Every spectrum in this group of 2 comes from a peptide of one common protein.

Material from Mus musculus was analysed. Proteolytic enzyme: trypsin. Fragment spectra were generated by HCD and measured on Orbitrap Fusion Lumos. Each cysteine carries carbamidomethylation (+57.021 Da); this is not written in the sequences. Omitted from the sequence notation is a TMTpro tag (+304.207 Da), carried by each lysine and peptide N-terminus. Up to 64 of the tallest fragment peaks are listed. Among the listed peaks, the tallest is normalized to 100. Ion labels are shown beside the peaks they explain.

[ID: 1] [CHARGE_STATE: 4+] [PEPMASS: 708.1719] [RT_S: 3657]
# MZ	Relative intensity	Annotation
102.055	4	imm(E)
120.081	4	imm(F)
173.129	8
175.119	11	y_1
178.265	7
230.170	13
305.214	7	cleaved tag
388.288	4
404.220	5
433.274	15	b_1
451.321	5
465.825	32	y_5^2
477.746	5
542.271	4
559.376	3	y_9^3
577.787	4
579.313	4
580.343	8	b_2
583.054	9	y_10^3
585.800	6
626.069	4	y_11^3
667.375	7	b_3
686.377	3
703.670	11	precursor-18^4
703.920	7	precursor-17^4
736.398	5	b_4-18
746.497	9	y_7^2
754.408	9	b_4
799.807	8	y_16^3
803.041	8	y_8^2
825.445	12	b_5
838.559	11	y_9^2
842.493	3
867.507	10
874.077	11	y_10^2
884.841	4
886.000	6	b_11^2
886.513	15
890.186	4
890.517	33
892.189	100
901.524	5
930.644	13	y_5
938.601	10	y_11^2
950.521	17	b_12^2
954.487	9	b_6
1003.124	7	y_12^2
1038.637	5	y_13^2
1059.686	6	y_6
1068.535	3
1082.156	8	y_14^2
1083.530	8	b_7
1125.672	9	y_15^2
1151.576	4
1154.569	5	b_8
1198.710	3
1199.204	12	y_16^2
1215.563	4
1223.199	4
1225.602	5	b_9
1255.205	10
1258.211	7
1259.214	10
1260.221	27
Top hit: QFSSAEEAALKEPIIKR
Confidence: 99%

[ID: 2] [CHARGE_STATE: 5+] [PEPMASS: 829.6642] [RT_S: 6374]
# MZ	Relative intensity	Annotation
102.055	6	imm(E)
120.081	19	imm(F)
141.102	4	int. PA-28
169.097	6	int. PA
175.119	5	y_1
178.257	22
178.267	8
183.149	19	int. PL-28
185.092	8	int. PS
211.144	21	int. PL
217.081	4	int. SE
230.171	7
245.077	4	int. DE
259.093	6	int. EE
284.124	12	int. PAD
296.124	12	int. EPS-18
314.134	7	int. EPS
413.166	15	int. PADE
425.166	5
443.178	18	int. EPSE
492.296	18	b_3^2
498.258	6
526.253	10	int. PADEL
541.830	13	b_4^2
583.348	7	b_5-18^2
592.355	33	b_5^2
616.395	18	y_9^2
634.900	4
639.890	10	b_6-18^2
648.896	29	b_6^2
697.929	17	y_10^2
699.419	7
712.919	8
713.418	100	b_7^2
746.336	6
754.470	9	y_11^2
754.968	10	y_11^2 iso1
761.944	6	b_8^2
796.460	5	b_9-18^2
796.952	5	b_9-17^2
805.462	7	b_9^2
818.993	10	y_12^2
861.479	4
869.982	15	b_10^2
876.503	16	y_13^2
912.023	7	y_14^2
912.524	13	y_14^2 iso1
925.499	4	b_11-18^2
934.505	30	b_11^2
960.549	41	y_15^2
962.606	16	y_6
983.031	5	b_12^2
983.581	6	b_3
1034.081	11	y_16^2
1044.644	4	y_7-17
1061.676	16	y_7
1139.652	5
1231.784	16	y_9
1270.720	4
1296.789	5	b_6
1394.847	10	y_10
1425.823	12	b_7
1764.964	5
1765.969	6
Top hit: KMDVTIEPSEEPLFPADELYGIVGANLKR
Confidence: 99%

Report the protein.
Methylcrotonoyl-CoA carboxylase beta chain, mitochondrial (Mccc2, Q3ULD5).

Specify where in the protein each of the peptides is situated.
KMDVTIEPSEEPLFPADELYGIVGANLKR (299-327), QFSSAEEAALKEPIIKR (496-512).

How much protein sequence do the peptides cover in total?
Residue count: 46 covered of 563 total (8%).